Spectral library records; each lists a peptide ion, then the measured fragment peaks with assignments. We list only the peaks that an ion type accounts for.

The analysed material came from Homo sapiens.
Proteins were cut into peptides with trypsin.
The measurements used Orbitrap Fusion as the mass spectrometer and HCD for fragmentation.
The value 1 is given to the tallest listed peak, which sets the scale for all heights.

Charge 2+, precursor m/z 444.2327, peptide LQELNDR
(158.092 0.02) y1-NH3
(175.119 0.21) y1
(225.123 0.19) b2-NH3
(240.097 0.02) int(QE-H2O)
(242.149 0.29) b2
(258.108 0.02) int(QE)
(259.139 0.01) y4++
(290.145 0.05) y2
(354.165 0.02) b3-NH3
(371.191 0.06) b3
(378.684 0.27) y6-H2O++
(387.161 0.05) y3-NH3
(387.690 0.04) y6++
(404.187 0.16) y3
(435.718 0.04) precursor-NH3++
(500.245 0.03) y4-NH3
(517.272 0.27) y4
(628.303 0.13) y5-H2O
(646.314 1.00) y5
(756.360 0.01) y6-H2O
(757.345 0.18) y6-NH3
(774.373 0.10) y6
How sure: firm